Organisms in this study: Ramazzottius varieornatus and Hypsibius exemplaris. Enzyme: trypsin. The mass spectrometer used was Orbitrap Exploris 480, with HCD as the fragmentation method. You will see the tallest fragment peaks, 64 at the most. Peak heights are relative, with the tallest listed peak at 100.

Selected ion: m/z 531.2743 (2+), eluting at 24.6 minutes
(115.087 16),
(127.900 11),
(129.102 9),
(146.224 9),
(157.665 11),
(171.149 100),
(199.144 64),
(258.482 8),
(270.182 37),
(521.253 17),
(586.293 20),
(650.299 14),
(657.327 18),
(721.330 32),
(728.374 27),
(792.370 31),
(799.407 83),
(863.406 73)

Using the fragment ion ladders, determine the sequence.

Converting the precursor at m/z 531.2743 (2+) to neutral mass gives 1060.534 Da.

Here is the y series, read from the C-terminus and starting from water plus a proton (19.018):
y 521.253: +502.235 = an unassigned stretch
y 650.299: +129.046 = E
y 721.330: +71.031 = A
y 792.370: +71.040 = A
y 863.406: +71.036 = A
Spacing between the final y ion and MH+: 198.14 = a gap consistent with V + V

We read the b series from the N-terminus, starting from a proton (1.007):
b2 199.144: +198.137 = a gap consistent with V + V
b3 270.182: +71.038 = A

These steps get as far as [198.137]AAAE[502.235], leaving the gaps open.

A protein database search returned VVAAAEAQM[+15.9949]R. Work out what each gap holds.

The gap of 198.137 is VV, calculated 198.137.
The gap of 502.235 is AQM[+15.9949]R, calculated 502.232.
Whole peptide: calculated 1060.534 Da, measured 1060.534.

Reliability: almost certain
Annotation: 171.149 (a(2)), 199.144 (b(2)), 270.182 (b(3)), 521.253 (y(4)), 586.293 (y(5)-CH4SO), 650.299 (y(5)), 721.330 (y(6)), 728.374 (y(7)-CH4SO), 792.370 (y(7)), 799.407 (y(8)-CH4SO), 863.406 (y(8))